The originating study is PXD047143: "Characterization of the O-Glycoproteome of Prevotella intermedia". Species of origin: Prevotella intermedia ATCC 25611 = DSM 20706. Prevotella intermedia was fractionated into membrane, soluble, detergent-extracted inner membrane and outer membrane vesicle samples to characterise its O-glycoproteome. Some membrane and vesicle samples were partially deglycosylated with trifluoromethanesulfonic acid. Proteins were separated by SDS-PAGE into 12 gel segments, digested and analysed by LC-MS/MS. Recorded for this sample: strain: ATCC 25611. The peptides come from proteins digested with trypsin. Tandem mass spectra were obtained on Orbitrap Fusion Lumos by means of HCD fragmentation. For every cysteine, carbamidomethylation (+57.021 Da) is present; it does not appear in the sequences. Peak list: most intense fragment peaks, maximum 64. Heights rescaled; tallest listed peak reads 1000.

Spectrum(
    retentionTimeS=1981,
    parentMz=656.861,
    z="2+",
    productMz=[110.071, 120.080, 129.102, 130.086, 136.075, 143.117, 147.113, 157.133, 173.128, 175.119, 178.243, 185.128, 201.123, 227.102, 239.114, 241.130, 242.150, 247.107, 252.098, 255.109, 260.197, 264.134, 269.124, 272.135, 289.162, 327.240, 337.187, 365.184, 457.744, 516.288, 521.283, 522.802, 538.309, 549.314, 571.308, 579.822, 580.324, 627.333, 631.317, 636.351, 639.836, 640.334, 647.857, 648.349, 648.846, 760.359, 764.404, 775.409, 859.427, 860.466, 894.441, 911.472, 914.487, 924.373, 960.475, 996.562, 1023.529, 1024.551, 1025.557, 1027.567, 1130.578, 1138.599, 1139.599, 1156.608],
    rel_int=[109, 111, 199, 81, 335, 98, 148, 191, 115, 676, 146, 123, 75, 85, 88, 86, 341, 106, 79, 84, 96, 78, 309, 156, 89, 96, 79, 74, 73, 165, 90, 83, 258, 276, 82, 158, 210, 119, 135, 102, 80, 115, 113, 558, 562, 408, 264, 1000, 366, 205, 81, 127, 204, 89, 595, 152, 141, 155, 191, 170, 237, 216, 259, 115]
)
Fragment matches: 120.080 -> immonium F, 175.119 -> y1, 227.102 -> int PE, 241.130 -> a2, 252.098 -> b2-NH3, 269.124 -> b2, 272.135 -> y2-NH3, 289.162 -> y2, 365.184 -> b3-NH3, 457.744 -> y7-NH3 2+, 521.283 -> b4-NH3, 522.802 -> y8 2+, 538.309 -> b4, 549.314 -> y4, 571.308 -> y9-NH3 2+, 579.822 -> y9 2+, 580.324 -> y9 2+ 13C, 647.857 -> precursor-H2O 2+, 648.349 -> precursor-NH3 2+, 648.846 -> precursor-NH3 2+ 13C, 764.404 -> b6, 775.409 -> y6, 894.441 -> b7-NH3, 911.472 -> b7, 914.487 -> y7-NH3, 996.562 -> a8, 1024.551 -> b8, 1025.557 -> b8 13C, 1027.567 -> y8-NH3, 1138.599 -> b9, 1139.599 -> b9 13C
Peptide: [Delta:H(2)C(2)]-QNIRPEFLNR [high, 85%]
PTMs: an acetaldehyde adduct on the N-terminus | Monoisotopic mass: 1311.7048 Da | Explained intensity: 56% | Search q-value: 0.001 | Precursor neutral mass: 1311.707 Da